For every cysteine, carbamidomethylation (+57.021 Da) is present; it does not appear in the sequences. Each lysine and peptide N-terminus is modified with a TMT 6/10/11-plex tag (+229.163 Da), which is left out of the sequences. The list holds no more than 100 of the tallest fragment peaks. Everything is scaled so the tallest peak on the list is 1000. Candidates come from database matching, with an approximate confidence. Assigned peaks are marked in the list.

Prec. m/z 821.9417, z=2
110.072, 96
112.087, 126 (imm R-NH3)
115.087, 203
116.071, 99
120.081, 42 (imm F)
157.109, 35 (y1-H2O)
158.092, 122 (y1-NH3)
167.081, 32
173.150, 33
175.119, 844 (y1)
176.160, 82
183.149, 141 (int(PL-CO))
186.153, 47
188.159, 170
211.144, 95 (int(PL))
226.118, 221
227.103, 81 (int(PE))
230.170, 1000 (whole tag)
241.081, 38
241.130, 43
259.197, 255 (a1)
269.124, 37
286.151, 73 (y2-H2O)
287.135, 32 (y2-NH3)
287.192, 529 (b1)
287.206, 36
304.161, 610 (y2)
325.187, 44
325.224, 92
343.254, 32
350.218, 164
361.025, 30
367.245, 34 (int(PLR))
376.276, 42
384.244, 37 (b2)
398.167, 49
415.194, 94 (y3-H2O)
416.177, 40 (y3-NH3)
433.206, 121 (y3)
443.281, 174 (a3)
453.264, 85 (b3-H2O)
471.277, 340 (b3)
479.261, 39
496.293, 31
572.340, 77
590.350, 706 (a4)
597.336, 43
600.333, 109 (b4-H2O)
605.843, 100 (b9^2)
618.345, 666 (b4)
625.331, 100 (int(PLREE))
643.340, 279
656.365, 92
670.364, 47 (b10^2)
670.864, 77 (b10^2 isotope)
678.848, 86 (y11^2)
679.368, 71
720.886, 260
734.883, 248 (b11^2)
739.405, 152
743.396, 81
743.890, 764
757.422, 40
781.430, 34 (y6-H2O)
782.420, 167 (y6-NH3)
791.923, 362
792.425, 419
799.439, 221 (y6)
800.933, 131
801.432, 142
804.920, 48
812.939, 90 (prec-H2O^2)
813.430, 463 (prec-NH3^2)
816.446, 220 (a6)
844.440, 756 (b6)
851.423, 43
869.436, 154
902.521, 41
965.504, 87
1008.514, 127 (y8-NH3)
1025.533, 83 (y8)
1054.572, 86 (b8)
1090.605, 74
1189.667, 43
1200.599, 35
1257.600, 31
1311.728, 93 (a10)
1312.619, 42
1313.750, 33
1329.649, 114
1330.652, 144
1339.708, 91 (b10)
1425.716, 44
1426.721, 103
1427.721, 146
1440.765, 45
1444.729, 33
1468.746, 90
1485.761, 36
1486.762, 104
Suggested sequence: GPSFPEPLREER
Probability correct: 0.99
Alternative assignments: none close
Modifications: only the fixed ones; Elemental formula: C70[13C]4H116N19[15N]O22; Calculated monoisotopic mass: 1641.8678 Da; Matched intensity: 61%; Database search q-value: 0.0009; From protein: Uroporphyrinogen decarboxylase (Urod, P70697); Residues: 105-116; Species: Mus musculus; Precursor neutral mass: 1641.869 Da; Order not shown by the fragments: P5-E6, P7-L8

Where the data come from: Sample origin: Mus musculus. Experimental condition: strain: C57BL/6 background; material: tibialis anterior muscle; health: mixed: healthy and Duchenne muscular dystrophy models; multiplexed genotypes: wild type, mdx, mdx52 (3 mice each); fraction: IEF fraction 68. The sample was digested using trypsin. Instrument: Q Exactive (fragmentation by HCD).